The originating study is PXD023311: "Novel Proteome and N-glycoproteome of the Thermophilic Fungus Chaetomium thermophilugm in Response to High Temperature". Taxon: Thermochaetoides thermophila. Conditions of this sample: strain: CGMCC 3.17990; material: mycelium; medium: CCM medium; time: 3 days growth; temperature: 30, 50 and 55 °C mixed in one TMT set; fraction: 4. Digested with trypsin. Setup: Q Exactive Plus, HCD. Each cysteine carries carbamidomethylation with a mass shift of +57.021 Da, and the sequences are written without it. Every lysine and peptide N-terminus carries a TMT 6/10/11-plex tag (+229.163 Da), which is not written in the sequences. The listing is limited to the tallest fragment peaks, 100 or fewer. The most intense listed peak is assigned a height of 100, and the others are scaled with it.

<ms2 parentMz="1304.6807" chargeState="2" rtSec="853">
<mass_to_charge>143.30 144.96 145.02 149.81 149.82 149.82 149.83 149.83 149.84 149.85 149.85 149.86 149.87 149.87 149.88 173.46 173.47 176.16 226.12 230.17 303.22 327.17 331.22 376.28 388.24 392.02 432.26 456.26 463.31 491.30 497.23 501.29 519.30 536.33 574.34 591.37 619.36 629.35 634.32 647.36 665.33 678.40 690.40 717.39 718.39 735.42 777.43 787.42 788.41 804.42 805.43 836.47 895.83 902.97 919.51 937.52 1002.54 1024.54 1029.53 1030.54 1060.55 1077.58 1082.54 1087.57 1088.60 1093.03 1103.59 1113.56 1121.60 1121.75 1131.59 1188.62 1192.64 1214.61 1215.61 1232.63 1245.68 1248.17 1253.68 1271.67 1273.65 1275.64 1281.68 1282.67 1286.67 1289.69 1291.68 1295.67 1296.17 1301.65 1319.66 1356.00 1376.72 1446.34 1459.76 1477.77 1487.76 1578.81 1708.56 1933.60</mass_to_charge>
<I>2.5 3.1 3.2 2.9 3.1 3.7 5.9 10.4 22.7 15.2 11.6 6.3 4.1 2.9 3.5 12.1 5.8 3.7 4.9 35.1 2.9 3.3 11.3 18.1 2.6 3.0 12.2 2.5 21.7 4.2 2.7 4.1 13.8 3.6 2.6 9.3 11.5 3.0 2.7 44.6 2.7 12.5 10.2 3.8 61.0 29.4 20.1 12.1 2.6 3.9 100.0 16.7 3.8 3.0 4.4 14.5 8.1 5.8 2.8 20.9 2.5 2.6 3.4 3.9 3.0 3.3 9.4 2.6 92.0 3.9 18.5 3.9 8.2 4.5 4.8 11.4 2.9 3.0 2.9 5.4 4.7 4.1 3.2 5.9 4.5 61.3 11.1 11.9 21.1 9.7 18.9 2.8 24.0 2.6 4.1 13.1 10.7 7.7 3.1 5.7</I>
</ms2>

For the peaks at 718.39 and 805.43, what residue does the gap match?
Spacing 87.04 -> serine (S), residue mass 87.03.

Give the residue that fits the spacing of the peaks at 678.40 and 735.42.
Gap of 57.02 observed, consistent with residue mass 57.02 for glycine (G).

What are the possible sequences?
TTSQASPQTTSPAPSTTGSQSK
Chance of being right: 99%

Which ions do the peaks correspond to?
805.43 -> b6, 1121.60 -> y9, 1289.69 -> y11, 718.39 -> b5, 647.36 -> b4, 230.17 -> cleaved tag, 735.42 -> y5, 1376.72 -> y12, 463.31 -> y2, 1296.17 -> parent-NH3++, 1030.54 -> b8, 777.43 -> a6, 1319.66 -> b11, 1131.59 -> b9, 376.28 -> y1, 836.47 -> y6, 937.52 -> y7, 519.30 -> b3, 1477.77 -> y13, 678.40 -> y4, 432.26 -> b2, 787.42 -> b6-H2O, 1295.67 -> parent-H2O++, 619.36 -> a4, 1232.63 -> b10, 331.22 -> b1, 1487.76 -> b13, 690.40 -> a5, 1301.65 -> b11-H2O, 1103.59 -> y9-H2O, 591.37 -> y3, 1192.64 -> y10, 1002.54 -> a8, 1578.81 -> y14, 1024.54 -> y8, 1271.67 -> y11-H2O, 226.12 -> int PQ, 1215.61 -> b10-NH3, 1214.61 -> b10-H2O, 919.51 -> y7-H2O, 491.30 -> a3, 501.29 -> b3-H2O, 1459.76 -> y13-H2O, 327.17 -> int PQT, 629.35 -> b4-H2O, 303.22 -> a1, 574.34 -> y3-NH3

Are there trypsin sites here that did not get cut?
Missed sites: 0.